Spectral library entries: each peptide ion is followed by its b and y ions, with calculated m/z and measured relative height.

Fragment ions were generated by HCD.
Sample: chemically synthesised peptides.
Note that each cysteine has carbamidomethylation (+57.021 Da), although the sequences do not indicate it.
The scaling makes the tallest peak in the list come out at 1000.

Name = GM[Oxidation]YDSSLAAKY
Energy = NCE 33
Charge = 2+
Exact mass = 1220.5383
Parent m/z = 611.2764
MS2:
182.081	93 (y1)
205.064	1000 (b2)
310.176	577 (y2)
368.127	88 (b3)
381.213	328 (y3)
452.250	290 (y4)
483.154	53 (b4)
509.248	22 (y9++)
565.334	96 (y5)
570.186	19 (b5)
582.766	18 (y10++)
652.366	95 (y6)
657.218	12 (b6)
739.398	236 (y7)
770.303	9 (b7)
841.340	12 (b8)
854.425	269 (y8)
912.377	5 (b9)
1017.489	505 (y9)
//

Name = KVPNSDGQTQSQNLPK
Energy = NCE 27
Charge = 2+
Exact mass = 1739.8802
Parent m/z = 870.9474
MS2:
147.113	9 (y1)
228.171	32 (b2)
244.166	205 (y2)
357.250	15 (y3)
439.266	5 (b4)
471.293	18 (y4)
571.775	6 (b11++)
599.351	8 (y5)
641.325	39 (b6)
686.383	43 (y6)
692.826	12 (b13++)
749.368	58 (b14++)
757.366	1000 (y14++)
797.895	9 (b15++)
806.900	90 (y15++)
814.442	20 (y7)
826.405	15 (b8)
915.489	42 (y8)
1043.548	11 (y9)
1055.512	12 (b10)
1100.569	74 (y10)
1142.544	4 (b11)
1215.596	24 (y11)
1302.628	35 (y12)
1384.645	11 (b13)
1416.671	18 (y13)
1497.729	86 (b14)
1513.724	112 (y14)
//

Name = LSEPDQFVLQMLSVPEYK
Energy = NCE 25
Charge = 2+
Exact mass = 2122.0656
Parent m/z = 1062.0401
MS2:
147.113	22 (y1)
201.123	15 (b2)
310.176	109 (y2)
439.219	13 (y3)
536.271	1000 (y4)
635.340	103 (y5)
670.304	41 (b6)
722.372	196 (y6)
817.373	25 (b7)
835.456	100 (y7)
897.461	418 (y15++)
916.441	57 (b8)
961.982	42 (y16++)
966.496	169 (y8)
1005.498	17 (y17++)
1029.525	45 (b9)
1094.555	161 (y9)
1157.584	42 (b10)
1207.639	252 (y10)
1288.624	46 (b11)
1306.708	170 (y11)
1401.708	25 (b12)
1453.776	128 (y12)
1581.834	42 (y13)
1587.809	53 (b14)
1793.914	52 (y15)
//

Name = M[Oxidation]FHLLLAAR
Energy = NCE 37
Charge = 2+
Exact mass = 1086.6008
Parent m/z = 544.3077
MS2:
175.119	272 (y1)
246.156	47 (y2)
295.111	68 (b2)
317.193	158 (y3)
397.256	511 (y7++)
430.277	334 (y4)
432.170	233 (b3)
470.790	51 (y8++)
543.361	964 (y5)
545.254	64 (b4)
656.445	1000 (y6)
658.338	35 (b5)
771.422	12 (b6)
793.504	418 (y7)
842.459	7 (b7)
940.573	60 (y8)
//

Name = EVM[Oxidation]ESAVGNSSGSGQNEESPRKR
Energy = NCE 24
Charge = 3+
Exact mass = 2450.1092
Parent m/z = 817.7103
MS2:
229.118	38 (b2)
322.204	30 (y5++)
376.154	37 (b3)
505.196	37 (b4)
508.268	22 (y8++)
592.228	26 (b5)
600.808	25 (y10++)
644.324	20 (y11++)
663.265	40 (b6)
672.834	24 (y12++)
716.350	68 (y13++)
759.866	114 (y14++)
762.334	75 (b7)
816.888	127 (y15++)
845.399	1000 (y16++)
894.933	511 (y17++)
930.451	315 (y18++)
973.967	338 (y19++)
1038.489	263 (y20++)
1112.006	180 (y21++)
//

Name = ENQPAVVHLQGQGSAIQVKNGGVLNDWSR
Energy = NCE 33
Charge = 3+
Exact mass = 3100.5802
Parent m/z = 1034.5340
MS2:
175.119	166 (y1)
244.093	161 (b2)
262.151	58 (y2)
372.151	198 (b3)
448.230	511 (y3)
540.241	70 (b5)
563.257	56 (y4)
639.310	119 (b6)
677.300	68 (y5)
723.360	30 (b14++)
738.378	94 (b7)
758.879	40 (b15++)
790.384	113 (y6)
815.421	32 (b16++)
875.437	87 (b8)
879.450	38 (b17++)
889.453	49 (y7)
946.474	98 (y8)
988.521	88 (b9)
993.032	37 (b19++)
1003.496	1000 (y9)
1116.580	49 (b10)
1301.660	43 (b12)
1358.681	41 (b13)
1516.750	57 (b15)
//